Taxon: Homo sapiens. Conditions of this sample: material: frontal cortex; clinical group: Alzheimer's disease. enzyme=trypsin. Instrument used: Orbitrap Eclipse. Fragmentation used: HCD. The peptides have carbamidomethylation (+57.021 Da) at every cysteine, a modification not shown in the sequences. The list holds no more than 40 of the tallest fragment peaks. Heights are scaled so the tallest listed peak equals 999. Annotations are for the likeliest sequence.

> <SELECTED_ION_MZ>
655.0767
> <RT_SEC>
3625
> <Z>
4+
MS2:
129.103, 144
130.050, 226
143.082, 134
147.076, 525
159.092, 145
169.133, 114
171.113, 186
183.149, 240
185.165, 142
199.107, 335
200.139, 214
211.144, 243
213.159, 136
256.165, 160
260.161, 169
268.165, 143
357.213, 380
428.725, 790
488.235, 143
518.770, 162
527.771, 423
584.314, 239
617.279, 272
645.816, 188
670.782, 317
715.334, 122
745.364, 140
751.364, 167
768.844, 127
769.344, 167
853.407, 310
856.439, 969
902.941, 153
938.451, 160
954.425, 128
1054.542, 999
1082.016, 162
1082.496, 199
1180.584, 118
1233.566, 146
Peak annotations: y13++ (745.364), y15++ (853.407), y16++ (902.941), y17++ (938.451), y20++ (1082.016), b2 (213.159), y6-H2O (715.334), y9-H2O (1054.542), y9-H2O++ (527.771), a2 (185.165)
Plausible peptides:
  IVEISAEAVSETVCGNKPAESDRR [90%]
Molecular formula: C107H181N33O41S
Theoretical neutral mass: 2616.2813 Da
Intensity explained: 27%
Bonds covered: 6 of 23
Source protein: PDZ domain-containing protein 2 (PDZD2, O15018)
Species: Homo sapiens
Measured neutral mass: 2616.278 Da
Residues the ladder does not order: I1-V2, E3-I4, S5-E7, S10-E11, T12-R24